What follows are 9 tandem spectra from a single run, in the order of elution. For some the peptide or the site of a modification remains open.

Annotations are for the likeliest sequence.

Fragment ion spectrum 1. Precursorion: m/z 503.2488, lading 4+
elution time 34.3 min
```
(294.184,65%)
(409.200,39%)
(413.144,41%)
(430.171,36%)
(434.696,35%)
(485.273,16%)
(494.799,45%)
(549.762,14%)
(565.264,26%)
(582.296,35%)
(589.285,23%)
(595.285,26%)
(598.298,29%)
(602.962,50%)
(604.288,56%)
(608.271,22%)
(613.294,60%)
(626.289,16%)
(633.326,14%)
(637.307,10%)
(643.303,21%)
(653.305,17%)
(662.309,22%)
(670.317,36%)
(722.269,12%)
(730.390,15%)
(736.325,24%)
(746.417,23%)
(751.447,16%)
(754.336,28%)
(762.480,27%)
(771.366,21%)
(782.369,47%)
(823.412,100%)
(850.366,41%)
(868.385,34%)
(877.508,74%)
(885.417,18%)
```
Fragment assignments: 294.18 y2 +FK; 643.30 y5 +D[+23.9581]PI; 771.37 y6 +Q; 885.42 y7 +N; 613.29 y11++; 670.32 y12++ +N; 430.17 b3 +WQD; 754.34 y6-NH3; 868.39 y7-NH3; 434.70 y7-NH3++; 604.29 y11-H2O++; 413.14 b3-NH3; 485.27 internal QDIK
Rank 1: WQDIKNPGSVNQDPIFK with an aluminium ion in place of three protons (+23.958 Da); the site is not settled
Estimated confidence: about even, 40%

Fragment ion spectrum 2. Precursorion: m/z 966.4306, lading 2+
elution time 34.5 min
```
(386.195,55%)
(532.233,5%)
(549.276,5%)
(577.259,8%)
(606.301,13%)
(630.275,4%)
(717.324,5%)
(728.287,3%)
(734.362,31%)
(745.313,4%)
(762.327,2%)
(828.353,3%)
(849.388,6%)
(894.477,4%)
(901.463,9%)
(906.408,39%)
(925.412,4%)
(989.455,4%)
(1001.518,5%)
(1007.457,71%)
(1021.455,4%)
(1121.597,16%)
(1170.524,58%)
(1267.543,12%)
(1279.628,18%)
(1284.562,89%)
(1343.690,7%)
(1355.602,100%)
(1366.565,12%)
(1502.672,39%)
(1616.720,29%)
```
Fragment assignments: 549.28 y5; 606.30 y6 +G; 734.36 y7 +Q; 849.39 y8 +D; 906.41 y9 +G; 1007.46 y10 +T; 1170.52 y11 +Y; 1284.56 y12 +N; 1355.60 y13 +A; 1502.67 y14 +F; 1616.72 y15 +N; 577.26 b5; 925.41 b8 +ANY; 989.46 y10-H2O; 1267.54 y12-NH3; 745.31 b7-NH3; 1366.57 b13-NH3
Rank 1: TAE[+14.0157]NFANYTGDQGYPGGR
Estimated confidence: highly likely, 85%

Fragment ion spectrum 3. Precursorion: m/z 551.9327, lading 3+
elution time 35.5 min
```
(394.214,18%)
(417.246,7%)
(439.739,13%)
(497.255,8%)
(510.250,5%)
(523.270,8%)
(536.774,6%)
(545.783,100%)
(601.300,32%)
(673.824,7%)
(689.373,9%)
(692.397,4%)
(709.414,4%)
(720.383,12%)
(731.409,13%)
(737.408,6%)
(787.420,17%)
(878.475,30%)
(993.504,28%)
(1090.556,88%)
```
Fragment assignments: 417.25 y3 +LER; 731.41 y5 +EK[+57.0215]; 878.48 y6 +F; 439.74 y6++; 993.50 y7 +D; 497.26 y7++; 1090.56 y8 +P; 545.78 y8++; 536.77 y8-H2O++; 601.30 y9-H2O++
Rank 1: DGVYEPDFEK[+57.0215]LER
Estimated confidence: less likely, 35%
Alternatives: DGVYEPDFE[+57.0215]KLER (less likely, 5%)
Positional isomers that this scan does not fully resolve.

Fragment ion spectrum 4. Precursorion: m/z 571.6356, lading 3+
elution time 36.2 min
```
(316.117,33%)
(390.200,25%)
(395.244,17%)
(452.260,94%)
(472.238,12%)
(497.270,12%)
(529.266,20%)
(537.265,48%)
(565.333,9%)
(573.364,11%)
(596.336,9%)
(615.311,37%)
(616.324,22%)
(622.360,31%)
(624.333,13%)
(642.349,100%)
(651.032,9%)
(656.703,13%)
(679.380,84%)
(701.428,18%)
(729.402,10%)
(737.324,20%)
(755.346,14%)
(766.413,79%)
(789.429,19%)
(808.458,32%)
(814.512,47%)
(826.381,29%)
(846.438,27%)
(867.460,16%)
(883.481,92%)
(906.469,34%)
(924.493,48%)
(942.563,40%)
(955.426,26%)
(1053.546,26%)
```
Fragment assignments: 565.33 y5; 622.36 y6 +G; 679.38 y7 +G; 766.41 y8 +S; 867.46 y9 +T; 924.49 y10 +G; 472.24 b4; 529.27 b5 +G; 642.35 b6 +I; 789.43 b7 +F; 846.44 b8 +G; 906.47 y10-H2O; 1053.55 y11-H2O; 624.33 b6-H2O; 537.27 b11-H2O++
Rank 1: KVEDGIFGTSGGIGFTK
Estimated confidence: almost certain, 99%
Specificity: one end was not made by the enzyme

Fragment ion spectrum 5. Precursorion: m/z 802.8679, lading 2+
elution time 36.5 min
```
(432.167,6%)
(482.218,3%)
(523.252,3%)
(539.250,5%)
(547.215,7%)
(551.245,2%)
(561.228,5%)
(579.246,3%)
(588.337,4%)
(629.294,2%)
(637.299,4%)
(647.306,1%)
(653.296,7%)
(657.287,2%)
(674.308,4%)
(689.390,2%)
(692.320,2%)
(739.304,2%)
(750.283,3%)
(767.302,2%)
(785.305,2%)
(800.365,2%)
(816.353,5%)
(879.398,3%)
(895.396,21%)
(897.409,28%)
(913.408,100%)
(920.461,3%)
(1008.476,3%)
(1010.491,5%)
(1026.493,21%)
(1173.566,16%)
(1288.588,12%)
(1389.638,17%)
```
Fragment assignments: 523.25 y5; 637.30 y6 +N; 800.37 y7 +Y; 913.41 y8 +P[+15.9949]; 1026.49 y9 +L; 1173.57 y10 +F; 1288.59 y11 +D; 1389.64 y12 +T; 432.17 b4; 579.25 b5 +F; 692.32 b6 +L; 895.40 y8-H2O; 1008.48 y9-H2O; 561.23 b5-H2O; 674.31 b6-H2O; 551.25 a5
Rank 1: TNTDFLP[+15.9949]YNGDGFK
Estimated confidence: about even, 40%

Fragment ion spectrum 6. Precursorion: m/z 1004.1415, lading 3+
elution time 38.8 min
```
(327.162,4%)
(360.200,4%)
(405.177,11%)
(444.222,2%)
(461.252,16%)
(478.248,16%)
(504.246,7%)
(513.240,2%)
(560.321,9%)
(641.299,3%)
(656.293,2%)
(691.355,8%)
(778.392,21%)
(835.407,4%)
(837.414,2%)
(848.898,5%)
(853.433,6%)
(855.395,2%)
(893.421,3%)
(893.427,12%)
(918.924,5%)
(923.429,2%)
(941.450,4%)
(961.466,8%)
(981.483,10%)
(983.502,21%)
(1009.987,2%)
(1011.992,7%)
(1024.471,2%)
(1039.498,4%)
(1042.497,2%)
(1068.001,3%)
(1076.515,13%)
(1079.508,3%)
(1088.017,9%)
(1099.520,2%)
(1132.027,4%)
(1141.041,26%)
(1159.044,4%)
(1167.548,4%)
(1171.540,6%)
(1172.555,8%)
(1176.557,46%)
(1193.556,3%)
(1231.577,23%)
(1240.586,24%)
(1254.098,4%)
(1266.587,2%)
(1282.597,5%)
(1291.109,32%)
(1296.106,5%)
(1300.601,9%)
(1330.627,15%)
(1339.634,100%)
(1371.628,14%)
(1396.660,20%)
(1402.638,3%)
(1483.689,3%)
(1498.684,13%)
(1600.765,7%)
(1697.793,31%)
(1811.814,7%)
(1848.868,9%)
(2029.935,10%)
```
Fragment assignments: 983.50 y8; 961.47 y16++; 1011.99 y17++ +T; 1076.52 y18++ +E; 1141.04 y19++ +E; 1176.56 y20++ +A; 1240.59 y21++ +Q; 1291.11 y22++ +T; 1339.63 y23++ +P; 893.43 y23+++; 1396.66 y24++ +N; 1068.00 y18-NH3++; 1132.03 y19-H2O++; 1167.55 y20-H2O++; 1231.58 y21-H2O++; 1282.60 y22-NH3++; 1330.63 y23-H2O++; 656.29 internal PTQAEE
Rank 1: AFNPTQAEETYSM[+15.9949]VTANRFWSQIFGV
Estimated confidence: more likely than not, 75%
Alternatives: AFNPTQAEETYSMVTANRFW[+15.9949]SQIFGV (less likely, 15%)
Positional isomers that this scan does not fully resolve.
Species: Arabidopsis thaliana

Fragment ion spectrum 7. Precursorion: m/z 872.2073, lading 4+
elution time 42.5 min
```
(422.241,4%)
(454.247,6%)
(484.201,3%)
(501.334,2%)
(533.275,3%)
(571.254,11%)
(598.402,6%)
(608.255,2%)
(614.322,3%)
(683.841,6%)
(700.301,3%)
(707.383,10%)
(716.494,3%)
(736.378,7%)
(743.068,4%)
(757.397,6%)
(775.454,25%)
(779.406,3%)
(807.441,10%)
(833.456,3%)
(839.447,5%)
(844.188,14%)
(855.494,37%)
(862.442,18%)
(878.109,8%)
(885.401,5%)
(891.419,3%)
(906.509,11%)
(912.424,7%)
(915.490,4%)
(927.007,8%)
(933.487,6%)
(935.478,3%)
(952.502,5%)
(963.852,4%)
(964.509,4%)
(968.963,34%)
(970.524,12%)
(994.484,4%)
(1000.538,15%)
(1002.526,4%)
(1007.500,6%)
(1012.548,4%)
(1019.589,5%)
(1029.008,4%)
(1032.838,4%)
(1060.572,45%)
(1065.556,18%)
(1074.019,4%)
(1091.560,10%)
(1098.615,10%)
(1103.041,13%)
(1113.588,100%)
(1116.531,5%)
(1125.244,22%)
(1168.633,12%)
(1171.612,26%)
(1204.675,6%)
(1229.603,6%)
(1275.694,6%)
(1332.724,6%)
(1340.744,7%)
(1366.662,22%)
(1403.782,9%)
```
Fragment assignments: 501.33 y5; 855.49 y8 +PEQ; 970.52 y9 +D; 1098.62 y10 +K; 775.45 y15++; 906.51 y17++ +FD; 1060.57 y21++; 707.38 y21+++; 833.46 y24+++ +KLH; 963.85 y27+++ +FED; 1116.53 b10; 1229.60 b11 +L; 1366.66 b12 +H; 683.84 b12++; 968.96 b18++; 1074.02 b20++ +PL; 839.45 b24+++; 952.50 y9-H2O; 571.25 internal PGGPFD
Rank 1: ITN[-17.0265]GLDFEDKLHPGGPFDPLGLAKDPEQGALLK
Estimated confidence: less likely, 30%

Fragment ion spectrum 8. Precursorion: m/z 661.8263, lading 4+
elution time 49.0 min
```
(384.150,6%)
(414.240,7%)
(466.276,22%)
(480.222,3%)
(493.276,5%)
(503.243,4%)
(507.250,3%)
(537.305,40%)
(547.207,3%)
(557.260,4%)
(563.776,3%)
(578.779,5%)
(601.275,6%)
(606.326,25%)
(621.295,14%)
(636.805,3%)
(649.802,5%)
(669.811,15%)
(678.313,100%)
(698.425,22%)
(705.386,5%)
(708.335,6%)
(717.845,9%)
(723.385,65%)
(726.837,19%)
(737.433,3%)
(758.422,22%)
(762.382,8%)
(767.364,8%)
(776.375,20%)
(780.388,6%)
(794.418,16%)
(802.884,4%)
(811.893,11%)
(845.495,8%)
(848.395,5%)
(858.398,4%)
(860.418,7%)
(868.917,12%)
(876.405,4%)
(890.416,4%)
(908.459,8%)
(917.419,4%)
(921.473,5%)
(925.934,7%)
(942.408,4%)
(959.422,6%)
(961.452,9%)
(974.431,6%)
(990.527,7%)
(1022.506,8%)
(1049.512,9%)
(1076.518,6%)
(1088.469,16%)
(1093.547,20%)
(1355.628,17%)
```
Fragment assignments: 537.31 y5; 723.39 y6 +W; 794.42 y7 +A; 908.46 y8 +N; 1022.51 y9 +N; 1093.55 y10 +A; 876.41 b8; 563.78 b10++ +HL; 621.30 b11++ +D; 1355.63 b12 +N; 678.31 b12++; 726.84 b13++ +P; 776.38 b14++ +V; 811.89 b15++ +A; 868.92 b16++ +N; 925.93 b17++ +N; 961.45 b18++ +A; 503.24 y9-NH3++; 1076.52 y10-NH3; 606.33 b6-H2O; 858.40 b8-H2O; 717.85 b13-H2O++; 767.36 b14-H2O++; 802.88 b15-H2O++; 917.42 b17-NH3++; 480.22 internal HLDN
Rank 1: GPLENLLDHLDNPVANNAWAFATK plus an aluminium ion in place of three protons (+23.958 Da), site not determined
Estimated confidence: highly likely, 90%
Species: Arabidopsis thaliana

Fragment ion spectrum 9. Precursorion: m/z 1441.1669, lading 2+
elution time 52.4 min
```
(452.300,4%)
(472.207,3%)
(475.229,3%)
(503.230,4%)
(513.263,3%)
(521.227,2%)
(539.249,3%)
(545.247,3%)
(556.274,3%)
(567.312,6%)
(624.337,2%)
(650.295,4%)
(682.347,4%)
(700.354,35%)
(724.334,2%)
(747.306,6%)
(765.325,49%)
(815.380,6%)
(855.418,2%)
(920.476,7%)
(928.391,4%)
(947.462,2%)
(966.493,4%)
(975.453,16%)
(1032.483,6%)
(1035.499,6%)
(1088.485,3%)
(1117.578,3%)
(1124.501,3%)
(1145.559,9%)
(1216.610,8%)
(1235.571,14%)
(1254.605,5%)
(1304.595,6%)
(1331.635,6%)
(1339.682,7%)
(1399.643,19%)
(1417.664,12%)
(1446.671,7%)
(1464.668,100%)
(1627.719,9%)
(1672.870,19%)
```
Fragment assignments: 700.35 y7; 815.38 y8 +D; 1464.67 y14; 1627.72 y15 +Y; 513.26 b5; 855.42 b9; 1254.61 b13; 1417.66 b14 +Y; 472.21 y5-H2O; 682.35 y7-H2O; 1235.57 y11-H2O; 1446.67 y14-H2O; 1124.50 b12-NH3; 1399.64 b14-H2O; 567.31 internal PLGLAD; 650.30 internal PGGQYF
Rank 1: INGLDGVGEGNDLYPGGQYFDPLGLADD
Estimated confidence: about even, 60%

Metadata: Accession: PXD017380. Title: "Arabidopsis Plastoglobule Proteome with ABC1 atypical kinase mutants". Species sampled: Arabidopsis thaliana. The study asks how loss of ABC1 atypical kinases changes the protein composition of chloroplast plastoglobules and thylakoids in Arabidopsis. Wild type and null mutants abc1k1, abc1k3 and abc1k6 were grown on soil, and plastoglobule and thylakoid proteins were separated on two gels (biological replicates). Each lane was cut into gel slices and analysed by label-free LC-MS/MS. Conditions of this sample: strain: Col-0; time: 2.5 weeks growth; medium: soil, 16 hour photoperiod. The protease used was trypsin. Note that the instrument was Q Exactive.